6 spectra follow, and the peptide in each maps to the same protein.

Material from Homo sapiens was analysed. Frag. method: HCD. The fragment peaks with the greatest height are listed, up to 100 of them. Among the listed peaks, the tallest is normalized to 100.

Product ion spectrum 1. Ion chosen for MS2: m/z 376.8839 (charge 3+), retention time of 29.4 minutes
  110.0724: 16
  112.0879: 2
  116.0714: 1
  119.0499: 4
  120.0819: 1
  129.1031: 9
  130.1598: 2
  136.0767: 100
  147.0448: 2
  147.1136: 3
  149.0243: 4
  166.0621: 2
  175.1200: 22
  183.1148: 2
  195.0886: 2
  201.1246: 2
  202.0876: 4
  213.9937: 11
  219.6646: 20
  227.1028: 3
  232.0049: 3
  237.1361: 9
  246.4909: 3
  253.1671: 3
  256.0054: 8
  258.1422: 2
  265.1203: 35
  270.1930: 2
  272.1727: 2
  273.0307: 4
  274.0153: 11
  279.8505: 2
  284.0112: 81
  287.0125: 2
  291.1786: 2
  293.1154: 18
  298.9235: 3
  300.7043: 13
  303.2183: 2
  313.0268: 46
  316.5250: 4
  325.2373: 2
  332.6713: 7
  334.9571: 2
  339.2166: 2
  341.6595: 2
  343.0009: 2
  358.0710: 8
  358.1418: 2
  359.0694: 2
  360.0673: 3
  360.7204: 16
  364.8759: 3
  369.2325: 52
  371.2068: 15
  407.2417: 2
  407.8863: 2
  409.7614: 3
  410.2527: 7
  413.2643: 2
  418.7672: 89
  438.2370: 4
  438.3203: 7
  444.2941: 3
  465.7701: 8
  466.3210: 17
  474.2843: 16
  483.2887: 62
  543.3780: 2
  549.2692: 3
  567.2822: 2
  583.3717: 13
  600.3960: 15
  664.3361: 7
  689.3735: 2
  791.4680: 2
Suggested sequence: YEVHGIVRR 99%
Labelled peaks:
* 110.0724 = Imm-H
* 112.0879 = Imm-R-NH3
* 136.0767 = Imm-Y
* 175.1200 = y1
* 195.0886 = int HG
* 237.1361 = int VH
* 246.4909 = y6³⁺
* 293.1154 = b2
* 300.7043 = y5²⁺
* 360.7204 = y6-NH3²⁺
* 369.2325 = y6²⁺
* 371.2068 = parent-NH3³⁺
* 407.2417 = int VHGI
* 410.2527 = y7-NH3²⁺
* 413.2643 = y3-NH3
* 418.7672 = y7²⁺
* 474.2843 = y8-H2O²⁺
* 483.2887 = y8²⁺
* 543.3780 = y4
* 583.3717 = y5-NH3
* 600.3960 = y5

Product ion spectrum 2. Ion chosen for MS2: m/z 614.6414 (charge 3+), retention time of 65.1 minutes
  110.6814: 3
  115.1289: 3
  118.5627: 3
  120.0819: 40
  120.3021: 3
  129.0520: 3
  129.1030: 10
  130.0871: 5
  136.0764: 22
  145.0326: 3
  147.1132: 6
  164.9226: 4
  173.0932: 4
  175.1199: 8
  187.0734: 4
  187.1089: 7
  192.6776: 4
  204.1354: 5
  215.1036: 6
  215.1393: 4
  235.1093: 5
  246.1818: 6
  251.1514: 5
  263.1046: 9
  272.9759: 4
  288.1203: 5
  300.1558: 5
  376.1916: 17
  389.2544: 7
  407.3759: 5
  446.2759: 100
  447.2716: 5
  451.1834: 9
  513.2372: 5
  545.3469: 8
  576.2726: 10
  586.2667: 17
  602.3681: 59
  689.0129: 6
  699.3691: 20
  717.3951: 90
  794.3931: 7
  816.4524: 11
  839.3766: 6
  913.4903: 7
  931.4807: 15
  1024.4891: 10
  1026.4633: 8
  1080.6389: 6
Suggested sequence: FDLAEYTADVDGVGTLR 99%
Labelled peaks:
* 120.0819 = Imm-F
* 136.0764 = Imm-Y
* 173.0932 = int TA
* 175.1199 = y1
* 187.0734 = int AD
* 187.1089 = int DV-CO
* 215.1036 = int DV
* 215.1393 = int TL
* 235.1093 = a2
* 263.1046 = b2
* 288.1203 = int TAD
* 300.1558 = int DLA
* 376.1916 = b3
* 389.2544 = y3
* 446.2759 = y4
* 451.1834 = int YTAD
* 545.3469 = y5
* 576.2726 = b5
* 602.3681 = y6
* 717.3951 = y7
* 816.4524 = y8
* 913.4903 = y9-H2O
* 931.4807 = y9
* 1026.4633 = b9

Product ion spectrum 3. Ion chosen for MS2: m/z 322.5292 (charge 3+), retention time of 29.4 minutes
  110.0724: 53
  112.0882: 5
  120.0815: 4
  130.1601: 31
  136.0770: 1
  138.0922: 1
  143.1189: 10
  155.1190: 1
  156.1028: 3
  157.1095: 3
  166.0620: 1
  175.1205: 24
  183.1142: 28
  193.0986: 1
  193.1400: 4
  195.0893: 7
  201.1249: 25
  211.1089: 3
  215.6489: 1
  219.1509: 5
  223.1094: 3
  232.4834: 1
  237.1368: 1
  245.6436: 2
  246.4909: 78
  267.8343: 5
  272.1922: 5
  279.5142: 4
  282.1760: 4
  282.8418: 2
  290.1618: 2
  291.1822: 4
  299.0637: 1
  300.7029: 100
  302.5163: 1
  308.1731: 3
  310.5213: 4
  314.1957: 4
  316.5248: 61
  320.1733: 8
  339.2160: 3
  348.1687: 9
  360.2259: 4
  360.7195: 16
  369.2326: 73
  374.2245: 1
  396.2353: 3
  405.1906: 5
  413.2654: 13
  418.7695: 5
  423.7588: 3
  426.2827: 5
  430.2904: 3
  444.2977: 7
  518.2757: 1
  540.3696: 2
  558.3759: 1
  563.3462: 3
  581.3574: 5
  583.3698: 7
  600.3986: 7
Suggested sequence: EVHGIVRR 99%
Labelled peaks:
* 110.0724 = Imm-H
* 112.0882 = Imm-R-NH3
* 157.1095 = y1-H2O
* 175.1205 = y1
* 195.0893 = int HG
* 201.1249 = a2
* 211.1089 = b2-H2O
* 215.6489 = y3²⁺
* 237.1368 = int VH
* 246.4909 = y6³⁺
* 272.1922 = y4²⁺
* 279.5142 = y7³⁺
* 300.7029 = y5²⁺
* 308.1731 = int HGI
* 314.1957 = y2-NH3
* 316.5248 = parent-H2O³⁺
* 348.1687 = b3-H2O
* 360.7195 = y6-NH3²⁺
* 369.2326 = y6²⁺
* 396.2353 = b7²⁺
* 405.1906 = b4-H2O
* 413.2654 = y3-NH3
* 418.7695 = y7²⁺
* 426.2827 = int GIVR
* 430.2904 = y3
* 518.2757 = b5-H2O
* 583.3698 = y5-NH3
* 600.3986 = y5

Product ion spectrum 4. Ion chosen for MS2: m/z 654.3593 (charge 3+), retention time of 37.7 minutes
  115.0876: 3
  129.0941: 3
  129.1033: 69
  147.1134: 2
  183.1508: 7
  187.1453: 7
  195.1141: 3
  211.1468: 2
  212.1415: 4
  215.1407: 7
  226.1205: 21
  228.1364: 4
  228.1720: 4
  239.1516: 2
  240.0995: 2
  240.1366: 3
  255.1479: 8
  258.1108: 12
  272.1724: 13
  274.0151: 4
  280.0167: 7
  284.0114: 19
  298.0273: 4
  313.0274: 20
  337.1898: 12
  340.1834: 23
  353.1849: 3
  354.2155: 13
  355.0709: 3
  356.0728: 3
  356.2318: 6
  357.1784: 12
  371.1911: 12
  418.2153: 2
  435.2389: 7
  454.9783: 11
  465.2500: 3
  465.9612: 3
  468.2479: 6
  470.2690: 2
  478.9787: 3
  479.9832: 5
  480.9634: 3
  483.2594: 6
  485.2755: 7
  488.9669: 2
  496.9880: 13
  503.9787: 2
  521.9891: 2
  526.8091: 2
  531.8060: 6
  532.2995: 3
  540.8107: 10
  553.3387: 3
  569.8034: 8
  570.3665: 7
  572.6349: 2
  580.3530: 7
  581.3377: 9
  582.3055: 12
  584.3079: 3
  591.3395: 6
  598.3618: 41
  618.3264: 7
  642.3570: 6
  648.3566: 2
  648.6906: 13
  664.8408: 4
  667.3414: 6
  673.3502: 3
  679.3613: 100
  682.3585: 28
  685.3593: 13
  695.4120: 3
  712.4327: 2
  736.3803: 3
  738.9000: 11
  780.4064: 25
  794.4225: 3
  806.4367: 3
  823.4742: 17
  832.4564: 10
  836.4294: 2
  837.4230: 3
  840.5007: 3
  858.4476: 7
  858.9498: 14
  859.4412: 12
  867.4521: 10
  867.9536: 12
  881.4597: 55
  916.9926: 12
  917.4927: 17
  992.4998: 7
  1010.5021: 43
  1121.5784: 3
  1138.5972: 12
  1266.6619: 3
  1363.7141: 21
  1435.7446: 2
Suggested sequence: KVQEIPQKETTPFYPR 99%
Labelled peaks:
* 211.1468 = b2-NH3
* 226.1205 = int PQ
* 228.1364 = int VQ
* 228.1720 = b2
* 240.0995 = int QE-H2O
* 255.1479 = y2-NH3
* 258.1108 = int QE
* 272.1724 = y2
* 340.1834 = y5²⁺
* 354.2155 = int PQK
* 356.2318 = b3
* 357.1784 = int VQE
* 418.2153 = y3-NH3
* 435.2389 = y3
* 468.2479 = b4-NH3
* 483.2594 = int PQKE
* 485.2755 = b4
* 531.8060 = b9-H2O²⁺
* 532.2995 = b9-NH3²⁺
* 540.8107 = b9²⁺
* 569.8034 = y9²⁺
* 570.3665 = a5
* 580.3530 = b5-H2O
* 581.3377 = b5-NH3
* 582.3055 = y4
* 584.3079 = int PQKET
* 591.3395 = b10²⁺
* 598.3618 = b5
* 648.3566 = parent-H2O³⁺
* 648.6906 = parent-NH3³⁺
* 673.3502 = y11-H2O²⁺
* 679.3613 = y5
* 682.3585 = y11²⁺
* 685.3593 = int PQKETT
* 695.4120 = b6
* 738.9000 = y12²⁺
* 780.4064 = y6
* 794.4225 = y13-H2O²⁺
* 823.4742 = b7
* 858.4476 = y14-H2O²⁺
* 858.9498 = y14-NH3²⁺
* 867.4521 = y14²⁺
* 867.9536 = y14²⁺+i
* 881.4597 = y7
* 916.9926 = y15²⁺
* 917.4927 = y15²⁺+i
* 992.4998 = y8-H2O
* 1010.5021 = y8
* 1121.5784 = y9-NH3
* 1138.5972 = y9
* 1266.6619 = y10
* 1363.7141 = y11

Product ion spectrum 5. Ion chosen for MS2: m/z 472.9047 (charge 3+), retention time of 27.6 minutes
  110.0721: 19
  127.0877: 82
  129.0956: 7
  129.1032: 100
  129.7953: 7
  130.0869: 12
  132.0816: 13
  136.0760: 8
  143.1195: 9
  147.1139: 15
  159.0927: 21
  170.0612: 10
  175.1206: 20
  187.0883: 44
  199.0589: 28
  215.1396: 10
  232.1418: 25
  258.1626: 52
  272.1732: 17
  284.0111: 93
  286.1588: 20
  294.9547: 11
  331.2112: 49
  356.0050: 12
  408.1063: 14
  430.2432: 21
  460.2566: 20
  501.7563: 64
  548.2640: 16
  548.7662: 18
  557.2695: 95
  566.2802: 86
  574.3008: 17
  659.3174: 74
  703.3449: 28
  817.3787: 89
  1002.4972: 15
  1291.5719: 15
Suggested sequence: VWEGKNENEVGR 99%
Labelled peaks:
* 159.0927 = Imm-W
* 175.1206 = y1
* 232.1418 = y2
* 258.1626 = a2
* 286.1588 = b2
* 331.2112 = y3
* 460.2566 = y4
* 501.7563 = y9²⁺
* 557.2695 = y5-NH3
* 566.2802 = y10²⁺
* 574.3008 = y5
* 659.3174 = y11²⁺
* 703.3449 = y6
* 817.3787 = y7
* 1002.4972 = y9

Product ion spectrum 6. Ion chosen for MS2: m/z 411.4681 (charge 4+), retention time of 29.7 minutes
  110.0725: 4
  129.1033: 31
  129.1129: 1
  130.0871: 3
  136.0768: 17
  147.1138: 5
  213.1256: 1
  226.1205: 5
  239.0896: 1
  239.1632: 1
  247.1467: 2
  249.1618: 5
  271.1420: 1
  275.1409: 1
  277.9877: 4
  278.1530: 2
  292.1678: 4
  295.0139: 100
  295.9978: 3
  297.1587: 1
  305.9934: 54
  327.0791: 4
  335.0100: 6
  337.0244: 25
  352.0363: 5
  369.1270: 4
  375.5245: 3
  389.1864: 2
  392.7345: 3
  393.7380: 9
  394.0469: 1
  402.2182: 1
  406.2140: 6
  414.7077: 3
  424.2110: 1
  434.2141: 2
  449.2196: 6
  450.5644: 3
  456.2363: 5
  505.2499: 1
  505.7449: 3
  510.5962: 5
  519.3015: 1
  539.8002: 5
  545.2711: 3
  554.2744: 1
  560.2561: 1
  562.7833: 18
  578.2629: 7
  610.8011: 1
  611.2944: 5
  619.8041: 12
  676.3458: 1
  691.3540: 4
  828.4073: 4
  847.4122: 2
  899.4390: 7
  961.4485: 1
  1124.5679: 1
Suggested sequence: LYKNPQAHIEGNMK 99%
Labelled peaks:
* 110.0725 = Imm-H
* 129.1033 = y1-H2O
* 130.0871 = y1-NH3
* 136.0768 = Imm-Y
* 147.1138 = y1
* 249.1618 = a2
* 278.1530 = y2
* 297.1587 = int PQA
* 375.5245 = y10³⁺
* 406.2140 = int YKN
* 414.7077 = y7²⁺
* 434.2141 = int PQAH
* 449.2196 = y4
* 456.2363 = y12³⁺
* 505.2499 = y9-H2O²⁺
* 505.7449 = y9-NH3²⁺
* 510.5962 = y13³⁺
* 519.3015 = b4
* 554.2744 = y10-NH3²⁺
* 560.2561 = y5-H2O
* 562.7833 = y10²⁺
* 578.2629 = y5
* 610.8011 = y11-H2O²⁺
* 611.2944 = y11-NH3²⁺
* 619.8041 = y11²⁺
* 676.3458 = int PQAHIE
* 691.3540 = y6
* 828.4073 = y7
* 899.4390 = y8
* 1124.5679 = y10

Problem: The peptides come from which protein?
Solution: GDP-mannose 4,6 dehydratase (GMDS, O60547).

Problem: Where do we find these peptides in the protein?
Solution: YEVHGIVRR (48-56), EVHGIVRR (49-56), LYKNPQAHIEGNMK (68-81), FDLAEYTADVDGVGTLR (118-134), KVQEIPQKETTPFYPR (161-176), VWEGKNENEVGR (297-308).

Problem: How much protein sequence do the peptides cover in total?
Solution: Coverage = 68/372 residues = 18%.